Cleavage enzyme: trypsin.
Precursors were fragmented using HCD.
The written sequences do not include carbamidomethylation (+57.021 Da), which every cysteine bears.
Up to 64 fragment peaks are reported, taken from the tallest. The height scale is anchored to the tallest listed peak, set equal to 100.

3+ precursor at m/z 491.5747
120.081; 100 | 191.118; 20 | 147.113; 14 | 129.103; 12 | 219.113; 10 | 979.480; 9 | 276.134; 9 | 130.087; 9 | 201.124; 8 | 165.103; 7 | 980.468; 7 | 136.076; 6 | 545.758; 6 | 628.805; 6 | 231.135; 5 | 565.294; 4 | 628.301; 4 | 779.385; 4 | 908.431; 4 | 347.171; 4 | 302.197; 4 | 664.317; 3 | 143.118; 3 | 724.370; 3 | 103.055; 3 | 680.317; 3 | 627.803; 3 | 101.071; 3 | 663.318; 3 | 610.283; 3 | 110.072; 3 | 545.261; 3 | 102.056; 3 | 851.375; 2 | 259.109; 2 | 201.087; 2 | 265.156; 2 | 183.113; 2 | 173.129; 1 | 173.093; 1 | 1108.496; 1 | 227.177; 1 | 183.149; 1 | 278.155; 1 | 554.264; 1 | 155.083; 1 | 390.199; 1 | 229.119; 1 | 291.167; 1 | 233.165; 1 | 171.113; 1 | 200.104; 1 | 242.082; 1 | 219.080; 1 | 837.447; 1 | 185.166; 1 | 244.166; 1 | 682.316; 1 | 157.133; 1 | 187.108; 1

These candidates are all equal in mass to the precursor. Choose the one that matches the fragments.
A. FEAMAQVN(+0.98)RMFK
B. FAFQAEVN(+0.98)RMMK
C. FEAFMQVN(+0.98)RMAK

B

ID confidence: very high
Ion assignments: {"F immonium": 120.081, "a2+": 191.118, "y1+": 147.113, "y1-H2O+": 129.103, "b2+": 219.113, "y8+": 979.480, "int(FQ)": 276.134, "y1-NH3+": 130.087, "int(EV-CO)": 201.124, "y9-NH3++": 545.758, "y10++ M+2": 628.805, "y4+": 565.294, "y10++ M+1": 628.301, "y6+": 779.385, "b8+": 908.431, "int(AFQ)": 347.171, "y5+": 680.317, "y10++": 627.803, "Q immonium": 101.071, "y11++": 663.318, "y9-H2O++": 545.261, "E immonium": 102.056, "int(AE)": 201.087, "int(AE-CO)": 173.093, "y2+": 278.155, "y9++": 554.264, "y6++": 390.199, "int(EV)": 229.119, "int(QA)": 200.104}